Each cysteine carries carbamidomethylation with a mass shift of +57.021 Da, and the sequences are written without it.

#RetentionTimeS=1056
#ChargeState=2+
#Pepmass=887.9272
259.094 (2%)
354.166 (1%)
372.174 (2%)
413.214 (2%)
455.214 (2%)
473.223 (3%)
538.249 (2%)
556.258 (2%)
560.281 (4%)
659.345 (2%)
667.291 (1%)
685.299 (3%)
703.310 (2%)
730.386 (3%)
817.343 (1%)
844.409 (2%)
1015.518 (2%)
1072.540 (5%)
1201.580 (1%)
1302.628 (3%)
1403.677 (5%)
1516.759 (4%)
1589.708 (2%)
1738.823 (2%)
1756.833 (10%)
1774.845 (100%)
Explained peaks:
mz,ion
413.214,y3 +HEK
560.281,y4 +F
659.345,y5 +V
730.386,y6 +A
1015.518,y9 +GLD
1072.540,y10 +G
1201.580,y11 +E
1302.628,y12 +T
1403.677,y13 +T
1516.759,y14 +I
259.094,b2 +EE
372.174,b3 +I
473.223,b4 +T
703.310,b6 +TE
354.166,b3-H2O
455.214,b4-H2O
556.258,b5-H2O
685.299,b6-H2O
1774.845,parent
Candidate sequences:
* EEITTEGGLDAVFHEK [confident, 99%]
Mods: none
Molecular formula: C77H119N19O29
Calculated monoisotopic mass: 1773.8421 Da
Precursor mass error: -1.3 ppm
Source protein: Pyridoxine 5'-phosphate synthase (pdxJ, B2URE7)
Taxon: Akkermansia muciniphila

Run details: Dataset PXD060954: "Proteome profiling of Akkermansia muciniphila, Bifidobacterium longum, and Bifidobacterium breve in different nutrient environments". This sample is of Akkermansia muciniphila ATCC BAA-835 origin. The digesting enzyme was trypsin. Spectra were acquired on timsTOF Pro.